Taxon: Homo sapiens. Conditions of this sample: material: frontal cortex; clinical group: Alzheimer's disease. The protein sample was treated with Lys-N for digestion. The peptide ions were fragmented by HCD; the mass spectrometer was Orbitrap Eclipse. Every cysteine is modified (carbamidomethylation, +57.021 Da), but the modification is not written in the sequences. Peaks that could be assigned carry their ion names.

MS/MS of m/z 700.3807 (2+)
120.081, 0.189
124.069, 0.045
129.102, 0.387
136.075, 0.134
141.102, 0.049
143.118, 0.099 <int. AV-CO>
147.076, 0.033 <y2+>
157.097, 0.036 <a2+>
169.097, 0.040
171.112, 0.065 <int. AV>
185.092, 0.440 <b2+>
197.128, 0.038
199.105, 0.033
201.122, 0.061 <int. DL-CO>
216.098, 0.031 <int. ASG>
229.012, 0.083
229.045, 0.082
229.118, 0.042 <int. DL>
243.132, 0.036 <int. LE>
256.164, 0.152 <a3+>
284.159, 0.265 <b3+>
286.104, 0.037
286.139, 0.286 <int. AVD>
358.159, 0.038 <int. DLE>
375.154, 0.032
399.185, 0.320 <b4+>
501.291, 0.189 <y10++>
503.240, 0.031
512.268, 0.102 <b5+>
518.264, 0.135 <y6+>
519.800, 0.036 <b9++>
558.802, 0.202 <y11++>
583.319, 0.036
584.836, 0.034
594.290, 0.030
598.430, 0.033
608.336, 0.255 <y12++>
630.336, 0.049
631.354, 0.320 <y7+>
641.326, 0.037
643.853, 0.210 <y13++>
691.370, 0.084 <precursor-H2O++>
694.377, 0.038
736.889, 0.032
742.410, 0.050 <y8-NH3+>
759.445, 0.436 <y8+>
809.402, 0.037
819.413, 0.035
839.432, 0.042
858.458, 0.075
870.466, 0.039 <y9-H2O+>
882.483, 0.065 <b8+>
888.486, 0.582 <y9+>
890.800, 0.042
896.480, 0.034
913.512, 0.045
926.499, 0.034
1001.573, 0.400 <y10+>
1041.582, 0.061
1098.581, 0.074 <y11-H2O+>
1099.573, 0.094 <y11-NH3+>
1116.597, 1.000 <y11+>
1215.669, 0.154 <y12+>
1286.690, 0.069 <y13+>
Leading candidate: [Acetyl]-AAVDLEKLRASGAG (prob. 0.99)
Formula: C59H102N18O21; Calculated mass: 1398.7467 Da; Error: +0.1 ppm; Share of listed intensity explained: 77%; Protein match: ATP-dependent 6-phosphofructokinase, liver type (PFKL, P17858); Protein's organism: Homo sapiens; Precursor neutral mass: 1398.747 Da